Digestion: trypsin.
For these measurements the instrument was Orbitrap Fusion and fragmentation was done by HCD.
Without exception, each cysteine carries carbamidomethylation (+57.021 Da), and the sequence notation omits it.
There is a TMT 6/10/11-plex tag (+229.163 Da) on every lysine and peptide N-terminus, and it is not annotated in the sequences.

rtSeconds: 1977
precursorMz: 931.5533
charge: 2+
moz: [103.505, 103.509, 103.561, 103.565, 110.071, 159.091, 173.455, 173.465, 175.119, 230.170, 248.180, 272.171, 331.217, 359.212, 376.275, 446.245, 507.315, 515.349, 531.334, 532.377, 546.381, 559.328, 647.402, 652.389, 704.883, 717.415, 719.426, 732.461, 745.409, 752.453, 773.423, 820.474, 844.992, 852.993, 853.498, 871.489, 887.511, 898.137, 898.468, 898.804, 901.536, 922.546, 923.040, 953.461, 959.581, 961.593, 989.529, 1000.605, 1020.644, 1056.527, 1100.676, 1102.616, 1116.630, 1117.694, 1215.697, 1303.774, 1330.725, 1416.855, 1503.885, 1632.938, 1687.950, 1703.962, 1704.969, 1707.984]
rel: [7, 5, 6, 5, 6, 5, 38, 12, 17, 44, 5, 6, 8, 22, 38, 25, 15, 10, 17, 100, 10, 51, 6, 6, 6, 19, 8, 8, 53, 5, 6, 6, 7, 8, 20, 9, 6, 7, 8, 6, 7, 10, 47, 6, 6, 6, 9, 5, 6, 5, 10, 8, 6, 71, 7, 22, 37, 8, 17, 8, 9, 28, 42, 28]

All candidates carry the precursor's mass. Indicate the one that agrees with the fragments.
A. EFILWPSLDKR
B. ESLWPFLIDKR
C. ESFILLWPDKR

Choice B (ESLWPFLIDKR). Matched b and y ions by option: 11 for A, 18 for B and 11 for C.

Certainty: 99%
Assignments:
| m/z | ion |
|---|---|
| 175.12 | y(1) |
| 532.38 | y(2) |
| 647.40 | y(3) |
| 1020.64 | y(6) |
| 1117.69 | y(7) |
| 1303.77 | y(8) |
| 652.39 | y(8)²⁺ |
| 1416.86 | y(9) |
| 1503.89 | y(10) |
| 752.45 | y(10)²⁺ |
| 359.21 | b(1) |
| 446.25 | b(2) |
| 559.33 | b(3) |
| 745.41 | b(4) |
| 989.53 | b(6) |
| 1102.62 | b(7) |
| 1215.70 | b(8) |
| 1330.73 | b(9) |
| 515.35 | y(2)-NH3 |
| 1100.68 | y(7)-NH3 |
| 331.22 | a(1) |
| 531.33 | a(3) |
| 717.42 | a(4) |
| 922.55 | p-H2O²⁺ |
| 923.04 | p-NH3²⁺ |
| 159.09 | imm(W) |
| 230.17 | intact tag |